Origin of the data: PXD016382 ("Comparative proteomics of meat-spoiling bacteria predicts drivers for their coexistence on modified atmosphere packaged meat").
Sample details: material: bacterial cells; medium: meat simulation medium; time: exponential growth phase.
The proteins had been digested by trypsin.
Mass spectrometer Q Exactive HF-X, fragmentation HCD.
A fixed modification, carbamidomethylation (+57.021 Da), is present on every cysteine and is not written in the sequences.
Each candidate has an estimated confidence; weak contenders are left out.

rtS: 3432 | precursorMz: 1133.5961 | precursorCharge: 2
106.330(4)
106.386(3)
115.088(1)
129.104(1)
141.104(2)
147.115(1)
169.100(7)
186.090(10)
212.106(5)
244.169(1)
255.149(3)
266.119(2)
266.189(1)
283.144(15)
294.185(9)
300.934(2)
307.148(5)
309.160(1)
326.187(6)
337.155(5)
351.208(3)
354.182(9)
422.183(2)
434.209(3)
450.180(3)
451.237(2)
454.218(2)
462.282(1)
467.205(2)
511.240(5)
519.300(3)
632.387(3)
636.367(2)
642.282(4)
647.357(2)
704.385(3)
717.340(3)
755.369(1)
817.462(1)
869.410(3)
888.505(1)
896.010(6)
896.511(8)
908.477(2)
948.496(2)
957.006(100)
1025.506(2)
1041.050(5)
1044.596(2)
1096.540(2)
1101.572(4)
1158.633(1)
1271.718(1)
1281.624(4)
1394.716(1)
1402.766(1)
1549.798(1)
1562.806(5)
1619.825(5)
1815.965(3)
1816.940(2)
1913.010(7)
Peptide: ANPAPPVGPALGQAGVNIMGFCK
Chance of being right: 99%
Modified residues: only the fixed ones
Formula: C100H160N28O28S2
Calculated mass: 2265.1398 Da
Bond coverage: 17 of 22
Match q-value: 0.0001
Species: Brochothrix thermosphacta
Neutral mass: 2265.178 Da
Order not shown by the fragments: A1-N2, P6-V7, P9-A10, G12-Q13, G15-V16
Assigned peaks: 129.104 y_1-H2O, 141.104 internal PA-CO, 147.115 y_1, 169.100 internal PA, 186.090 b_2, 212.106 internal NP, 255.149 a_3, 266.119 b_3-NH3, 283.144 b_3, 294.185 internal PPV, 307.148 y_2, 326.187 a_4, 337.155 b_4-NH3, 351.208 internal PPVG, 354.182 b_4, 434.209 b_5-NH3, 451.237 b_5, 454.218 y_3, 511.240 y_4, 519.300 internal PAPPVG, 642.282 y_5, 647.357 b_7, 704.385 b_8, 755.369 y_6, 869.410 y_7, 908.477 y_18^2, 948.496 y_19-NH3^2, 957.006 y_19^2, 1025.506 y_9, 1041.050 y_21^2, 1096.540 y_10, 1281.624 y_12, 1394.716 y_13, 1562.806 y_15, 1619.825 y_16, 1815.965 y_18, 1913.010 y_19